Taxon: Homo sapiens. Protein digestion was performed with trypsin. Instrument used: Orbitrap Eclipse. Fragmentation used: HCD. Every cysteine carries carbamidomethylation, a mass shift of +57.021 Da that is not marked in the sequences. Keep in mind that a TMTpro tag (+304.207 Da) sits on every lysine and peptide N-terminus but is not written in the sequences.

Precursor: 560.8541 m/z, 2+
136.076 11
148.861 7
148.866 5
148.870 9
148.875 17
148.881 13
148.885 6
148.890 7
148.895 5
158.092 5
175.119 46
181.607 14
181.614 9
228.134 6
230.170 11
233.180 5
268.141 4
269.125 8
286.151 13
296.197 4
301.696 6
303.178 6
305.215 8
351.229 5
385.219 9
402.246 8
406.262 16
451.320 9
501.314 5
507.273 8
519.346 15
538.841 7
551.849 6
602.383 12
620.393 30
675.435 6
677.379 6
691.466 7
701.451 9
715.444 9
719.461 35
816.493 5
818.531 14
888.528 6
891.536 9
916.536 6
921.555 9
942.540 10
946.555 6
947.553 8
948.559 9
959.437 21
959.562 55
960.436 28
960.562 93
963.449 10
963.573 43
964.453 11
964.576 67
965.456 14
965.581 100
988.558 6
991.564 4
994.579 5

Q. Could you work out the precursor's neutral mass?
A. From (m/z − 1.00728) × 2 we get 1119.694 Da.

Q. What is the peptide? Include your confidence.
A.
* TITVVQR - 0.99

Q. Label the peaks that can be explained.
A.
158.092 y1-NH3
175.119 y1
286.151 y2-NH3
303.178 y2
305.215 cleaved tag
385.219 y3-NH3
402.246 y3
406.262 b1
501.314 y4
519.346 b2
551.849 parent-H2O++
602.383 b3-H2O
620.393 b3
691.466 a4
701.451 b4-H2O
715.444 y6
719.461 b4
818.531 b5

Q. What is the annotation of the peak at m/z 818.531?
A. The ion b5 accounts for m/z 818.531: the first 5 residues (TITVV), charge 1+.

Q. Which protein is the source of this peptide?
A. Pre-mRNA-splicing factor RBM22 (RBM22, Q9NW64), residues 260 to 266.

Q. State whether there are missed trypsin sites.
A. None were missed.

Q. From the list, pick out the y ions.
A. y1, y2, y3, y4 and y6.